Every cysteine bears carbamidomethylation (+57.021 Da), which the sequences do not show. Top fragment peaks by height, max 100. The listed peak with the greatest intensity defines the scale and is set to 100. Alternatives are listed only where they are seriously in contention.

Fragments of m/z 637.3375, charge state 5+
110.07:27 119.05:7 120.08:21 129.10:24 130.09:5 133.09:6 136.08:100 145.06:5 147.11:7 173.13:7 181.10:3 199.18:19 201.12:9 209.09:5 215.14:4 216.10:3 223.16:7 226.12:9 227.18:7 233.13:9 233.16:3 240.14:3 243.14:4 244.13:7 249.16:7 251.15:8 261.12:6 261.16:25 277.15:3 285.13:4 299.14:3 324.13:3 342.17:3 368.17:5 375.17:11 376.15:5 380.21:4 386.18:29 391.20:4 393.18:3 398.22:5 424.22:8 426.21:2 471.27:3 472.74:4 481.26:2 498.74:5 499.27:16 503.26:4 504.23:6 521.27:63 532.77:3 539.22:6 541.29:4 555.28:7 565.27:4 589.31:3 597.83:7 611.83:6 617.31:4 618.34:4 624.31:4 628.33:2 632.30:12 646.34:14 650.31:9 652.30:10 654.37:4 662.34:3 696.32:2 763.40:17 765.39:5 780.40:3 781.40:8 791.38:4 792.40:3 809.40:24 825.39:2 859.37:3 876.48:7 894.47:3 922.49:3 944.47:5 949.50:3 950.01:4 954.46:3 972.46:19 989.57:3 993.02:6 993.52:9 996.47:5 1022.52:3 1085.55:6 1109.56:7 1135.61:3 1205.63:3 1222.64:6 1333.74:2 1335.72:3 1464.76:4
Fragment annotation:
147.11	y1 +K
261.16	y2 +N
424.22	y3 +Y
521.27	y4 +P
650.31	y5 +E
763.40	y6 +L
876.48	y7 +L
989.57	y8 +L
1205.63	y10 +TD
1333.74	y11 +K
949.50	y17++
993.02	y18++ +S
386.18	b3 +TFH
499.27	b4 +I
646.34	b5 +F
809.40	b6 +Y
972.46	b7 +Y
1085.55	b8 +L
617.31	b16+++
129.10	y1-H2O
130.09	y1-NH3
244.13	y2-NH3
632.30	y5-H2O
368.17	b3-H2O
481.26	b4-H2O
628.33	b5-H2O
791.38	b6-H2O
954.46	b7-H2O
471.27	a4
618.34	a5
781.40	a6
944.47	a7
145.06	SG internal
173.13	LS-CO internal
199.18	LL-CO internal
201.12	LS internal
215.14	LE-CO internal
216.10	SGA internal
223.16	HI-CO internal
227.18	LL internal
233.13	PY-CO internal
243.14	LE internal
249.16	YL-CO internal
251.15	HI internal
261.12	PY internal
277.15	YL internal
285.13	FH internal
375.17	PYN internal
398.22	FHI internal
110.07	immonium H
120.08	immonium F
136.08	immonium Y
950.01	y17++ M+1
993.52	y18++ M+1
Best hit: TFHIFYYLLSGAGEHLKTDLLLEPYNK
Estimated probability: 99%
Chemical formula: C152H224N34O41 | Theoretical neutral mass: 3181.6488 Da | Protein: Myosin-9 (MYH9, P35579) | Taxon: Homo sapiens | Precursor neutral mass: 3181.651 Da | Order not shown by the fragments: T1-H3, G11-L16, T18-D19

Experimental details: Sample from Homo sapiens. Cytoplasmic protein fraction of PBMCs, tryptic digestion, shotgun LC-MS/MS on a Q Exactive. Sample conditions: material: peripheral blood mononuclear cells; treatment: inflammatory stimulation; extract: cytoplasmic protein fraction; method: Q Exactive, shotgun LC-MS/MS. Digestion enzyme: trypsin. The method of fragmentation was HCD.